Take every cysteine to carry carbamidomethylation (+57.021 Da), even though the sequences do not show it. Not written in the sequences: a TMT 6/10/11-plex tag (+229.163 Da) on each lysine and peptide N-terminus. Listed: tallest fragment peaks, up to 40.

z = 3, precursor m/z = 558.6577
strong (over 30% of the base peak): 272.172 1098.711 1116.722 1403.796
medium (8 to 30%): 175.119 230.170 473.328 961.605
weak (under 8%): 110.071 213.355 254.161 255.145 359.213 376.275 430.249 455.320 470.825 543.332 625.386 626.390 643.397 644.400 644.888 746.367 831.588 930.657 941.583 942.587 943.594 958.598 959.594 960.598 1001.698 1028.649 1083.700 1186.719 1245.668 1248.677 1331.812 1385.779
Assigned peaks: 175.119 y1; 230.170 whole tag; 254.161 y2-18; 255.145 y2-17; 272.172 y2; 359.213 b1; 430.249 b2; 543.332 b3; 1028.649 b5; 1186.719 b7; 1385.779 b9-17
ID: EALKQSATDPR
ID confidence: confident
Alternatives: n/a
Modified residues: only the fixed ones
Chemical formula: C66[13C]8H126N18[15N]2O23
Calculated mass: 1672.9514 Da
Backbone bonds with an ion: 7 of 10
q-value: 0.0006
Species: Homo sapiens
Neutral mass: 1672.951 Da

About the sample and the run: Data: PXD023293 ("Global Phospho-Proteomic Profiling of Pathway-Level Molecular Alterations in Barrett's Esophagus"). The biological material was derived from Homo sapiens. Experimental condition: material: esophageal biopsy; multiplexed: Barrett's esophagus, paired adjacent normal and non-Barrett's control biopsies. The enzyme used for digestion was trypsin. Data were collected on Q Exactive HF-X. Multiply charged fragments may be listed at their singly charged m/z, since the data were charge-deconvoluted.